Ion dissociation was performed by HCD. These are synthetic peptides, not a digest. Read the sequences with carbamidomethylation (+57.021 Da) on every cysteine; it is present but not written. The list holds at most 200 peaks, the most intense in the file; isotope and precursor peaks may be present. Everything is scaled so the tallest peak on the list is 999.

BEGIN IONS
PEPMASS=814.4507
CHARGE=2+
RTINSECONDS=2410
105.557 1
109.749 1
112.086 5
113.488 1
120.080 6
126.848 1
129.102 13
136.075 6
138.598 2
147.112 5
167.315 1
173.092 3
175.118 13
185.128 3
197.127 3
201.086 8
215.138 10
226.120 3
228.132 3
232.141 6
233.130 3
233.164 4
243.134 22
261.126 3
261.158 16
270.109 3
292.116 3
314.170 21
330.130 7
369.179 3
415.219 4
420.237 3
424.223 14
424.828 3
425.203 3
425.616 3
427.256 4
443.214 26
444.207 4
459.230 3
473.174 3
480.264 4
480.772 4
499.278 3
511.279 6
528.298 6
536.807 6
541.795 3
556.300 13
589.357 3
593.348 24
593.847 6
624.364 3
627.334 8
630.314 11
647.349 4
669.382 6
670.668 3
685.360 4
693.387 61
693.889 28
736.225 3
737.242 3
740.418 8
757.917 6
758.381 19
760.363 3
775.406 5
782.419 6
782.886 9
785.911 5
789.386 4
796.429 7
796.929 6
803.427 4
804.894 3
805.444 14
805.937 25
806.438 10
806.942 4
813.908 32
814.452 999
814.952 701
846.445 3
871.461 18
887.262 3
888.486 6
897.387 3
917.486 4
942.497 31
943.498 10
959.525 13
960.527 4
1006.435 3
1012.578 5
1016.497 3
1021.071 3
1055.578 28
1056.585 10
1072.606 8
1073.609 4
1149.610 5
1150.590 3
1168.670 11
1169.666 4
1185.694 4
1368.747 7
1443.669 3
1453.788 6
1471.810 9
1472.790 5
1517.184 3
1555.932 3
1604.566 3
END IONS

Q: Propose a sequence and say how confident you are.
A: LEAEILALQMQRGR [very strong]

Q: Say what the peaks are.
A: y1 at 175.118, y2 at 232.141, y5 at 647.349, y6 at 775.406, y7 at 888.486, y8 at 959.525, y8²⁺ at 480.264, y9 at 1072.606, y9²⁺ at 536.807, y10 at 1185.694, y10²⁺ at 593.348, y12²⁺ at 693.387, y13²⁺ at 757.917, b2 at 243.134, b3 at 314.170, b4 at 443.214, b5 at 556.300, b6 at 669.382, b7 at 740.418, b13 at 1453.788, y4-NH3 at 499.278, y5-NH3 at 630.314, y6-NH3 at 758.381, y7-NH3 at 871.461, y8-NH3 at 942.497, y9-NH3 at 1055.578, y9-NH3²⁺ at 528.298, y10-NH3 at 1168.670, y12-NH3 at 1368.747, b4-H2O at 425.203, a2 at 215.138, a4 at 415.219, precursor-H2O²⁺ at 805.444, precursor-NH3²⁺ at 805.937, precursor²⁺ at 814.452, internal EA-CO at 173.092, internal LA at 185.128, internal EA at 201.086, internal EAE at 330.130, internal AEIL at 427.256, imm(R-NH3) at 112.086, y10²⁺ M+1 at 593.847, y12²⁺ M+1 at 693.889, precursor-NH3²⁺ M+1 at 806.438, precursor-NH3²⁺ M+2 at 806.942, precursor²⁺ M+1 at 814.952, y8-NH3 M+1 at 943.498, y8 M+1 at 960.527, y9-NH3 M+1 at 1056.585, y9 M+1 at 1073.609, y10-NH3 M+1 at 1169.666